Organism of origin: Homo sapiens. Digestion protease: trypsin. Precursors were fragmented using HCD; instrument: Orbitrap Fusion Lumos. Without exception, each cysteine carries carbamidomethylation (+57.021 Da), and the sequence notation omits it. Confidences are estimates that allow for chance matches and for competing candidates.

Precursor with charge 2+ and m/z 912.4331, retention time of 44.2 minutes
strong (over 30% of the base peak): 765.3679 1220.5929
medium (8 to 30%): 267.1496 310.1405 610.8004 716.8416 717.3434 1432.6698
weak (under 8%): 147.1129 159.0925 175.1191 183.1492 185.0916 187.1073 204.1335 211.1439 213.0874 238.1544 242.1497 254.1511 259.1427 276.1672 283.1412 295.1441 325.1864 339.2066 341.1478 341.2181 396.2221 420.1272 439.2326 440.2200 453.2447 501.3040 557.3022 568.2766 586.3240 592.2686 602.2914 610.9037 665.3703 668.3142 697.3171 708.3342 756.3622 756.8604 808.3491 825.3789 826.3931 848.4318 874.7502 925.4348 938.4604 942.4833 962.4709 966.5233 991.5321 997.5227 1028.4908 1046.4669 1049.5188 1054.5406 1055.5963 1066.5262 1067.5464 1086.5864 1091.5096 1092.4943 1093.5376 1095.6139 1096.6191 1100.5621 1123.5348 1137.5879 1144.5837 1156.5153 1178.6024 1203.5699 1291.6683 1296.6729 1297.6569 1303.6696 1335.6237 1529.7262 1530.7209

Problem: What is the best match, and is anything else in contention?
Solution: {"FFPPDPGQLQEEYTR": "99%"}

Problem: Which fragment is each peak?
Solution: 175.1191: y1 | 185.0916: internal PD-CO | 213.0874: internal PD | 242.1497: internal QL | 259.1427: y2-NH3 | 267.1496: a2 | 276.1672: y2 | 283.1412: internal PGQ | 295.1441: b2 | 310.1405: internal PPD | 396.2221: internal PGQL | 439.2326: y3 | 568.2766: y4 | 602.2914: y10-NH3++ | 610.8004: y10++ | 668.3142: y11++ | 697.3171: y5 | 708.3342: y12-NH3++ | 716.8416: y12++ | 717.3434: y12++ isotope | 756.3622: y13-H2O++ | 756.8604: y13-NH3++ | 765.3679: y13++ | 808.3491: y6-NH3 | 825.3789: y6 | 938.4604: y7 | 1066.5262: y8 | 1123.5348: y9 | 1203.5699: y10-NH3 | 1220.5929: y10 | 1335.6237: y11 | 1432.6698: y12 | 1529.7262: y13 | 1530.7209: y13 isotope